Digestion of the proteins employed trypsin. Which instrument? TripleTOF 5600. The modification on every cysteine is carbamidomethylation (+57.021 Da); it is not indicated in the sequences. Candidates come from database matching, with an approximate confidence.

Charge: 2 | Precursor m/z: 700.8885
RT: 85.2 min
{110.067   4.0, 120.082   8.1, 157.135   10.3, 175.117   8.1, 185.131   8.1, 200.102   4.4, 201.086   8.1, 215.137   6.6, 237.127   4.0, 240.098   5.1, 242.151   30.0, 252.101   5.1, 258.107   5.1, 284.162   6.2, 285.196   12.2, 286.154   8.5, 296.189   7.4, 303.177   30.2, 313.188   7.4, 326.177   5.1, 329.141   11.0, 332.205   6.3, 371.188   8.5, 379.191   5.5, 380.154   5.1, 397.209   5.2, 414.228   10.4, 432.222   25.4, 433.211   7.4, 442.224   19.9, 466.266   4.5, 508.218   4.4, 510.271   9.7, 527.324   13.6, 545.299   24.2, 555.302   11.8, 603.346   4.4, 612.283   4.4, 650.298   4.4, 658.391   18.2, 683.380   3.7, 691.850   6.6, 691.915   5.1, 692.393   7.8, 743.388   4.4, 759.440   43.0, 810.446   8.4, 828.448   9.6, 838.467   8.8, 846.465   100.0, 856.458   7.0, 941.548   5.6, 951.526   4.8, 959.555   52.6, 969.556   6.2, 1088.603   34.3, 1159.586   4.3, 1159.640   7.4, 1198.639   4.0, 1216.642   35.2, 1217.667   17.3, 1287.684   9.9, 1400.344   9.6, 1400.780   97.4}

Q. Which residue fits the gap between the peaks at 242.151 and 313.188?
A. Measured gap 71.037 versus residue mass 71.037: a match to alanine (A).

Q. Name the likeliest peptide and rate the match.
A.
- LAGAELSTLLEQR	99%

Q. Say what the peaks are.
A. 157.135 -> a2, 175.117 -> y1, 185.131 -> b2, 200.102 -> AGA internal, 201.086 -> AE internal, 215.137 -> TL internal, 240.098 -> EQ-H2O internal, 242.151 -> b3, 258.107 -> EQ internal, 286.154 -> y2-NH3, 303.177 -> y2, 313.188 -> b4, 432.222 -> y3, 442.224 -> b5, 545.299 -> y4, 658.391 -> y5, 743.388 -> b8, 759.440 -> y6, 828.448 -> y7-H2O, 838.467 -> b9-H2O, 846.465 -> y7, 941.548 -> y8-H2O, 959.555 -> y8, 969.556 -> b10, 1088.603 -> y9, 1159.640 -> y10, 1198.639 -> y11-H2O, 1216.642 -> y11, 1287.684 -> y12, 1400.780 -> prec

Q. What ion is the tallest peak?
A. m/z 846.465, ion y7, the last 7 residues (STLLEQR), charge 1+.

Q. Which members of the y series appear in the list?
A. y1, y2, y3, y4, y5, y6, y7, y8, y9, y10, y11 and y12.

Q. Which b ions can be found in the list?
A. b2, b3, b4, b5, b8 and b10.

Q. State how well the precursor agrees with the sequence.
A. Calculated m/z 700.8908 implies an error of -3.3 ppm.